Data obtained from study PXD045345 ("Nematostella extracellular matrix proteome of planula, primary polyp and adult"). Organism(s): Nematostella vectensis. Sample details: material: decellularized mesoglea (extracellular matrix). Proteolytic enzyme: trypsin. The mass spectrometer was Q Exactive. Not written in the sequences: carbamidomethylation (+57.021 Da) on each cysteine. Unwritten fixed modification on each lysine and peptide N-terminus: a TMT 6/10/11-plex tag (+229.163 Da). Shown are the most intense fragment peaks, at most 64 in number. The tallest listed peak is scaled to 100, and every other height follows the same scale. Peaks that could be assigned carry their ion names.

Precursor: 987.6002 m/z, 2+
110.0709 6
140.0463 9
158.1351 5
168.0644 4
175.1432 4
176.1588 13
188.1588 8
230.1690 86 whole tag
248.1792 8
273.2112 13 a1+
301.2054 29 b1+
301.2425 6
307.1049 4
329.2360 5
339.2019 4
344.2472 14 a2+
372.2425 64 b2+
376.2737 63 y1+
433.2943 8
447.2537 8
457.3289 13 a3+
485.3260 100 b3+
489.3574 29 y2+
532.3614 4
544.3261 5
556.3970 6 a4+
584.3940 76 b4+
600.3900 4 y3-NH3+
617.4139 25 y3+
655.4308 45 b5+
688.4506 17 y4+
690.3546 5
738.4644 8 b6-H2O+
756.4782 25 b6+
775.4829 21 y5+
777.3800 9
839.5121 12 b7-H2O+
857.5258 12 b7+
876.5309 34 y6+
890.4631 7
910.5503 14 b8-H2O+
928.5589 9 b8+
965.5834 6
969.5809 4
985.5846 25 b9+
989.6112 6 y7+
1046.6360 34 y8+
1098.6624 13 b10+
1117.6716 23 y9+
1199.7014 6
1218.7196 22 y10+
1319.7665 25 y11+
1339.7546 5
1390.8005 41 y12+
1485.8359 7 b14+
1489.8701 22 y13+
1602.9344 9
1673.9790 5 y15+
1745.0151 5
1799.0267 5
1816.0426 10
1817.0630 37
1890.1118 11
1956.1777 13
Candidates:
1. AALVATTAGITSAQLK, probability 99%
Mods: only the fixed ones
Formula: C82[13C]8H158N20[15N]2O26
Mass error: -3.5 ppm
Explained intensity: 80%
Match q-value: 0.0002
Precursor neutral mass: 1973.186 Da
Order not fixed by the main ion series: none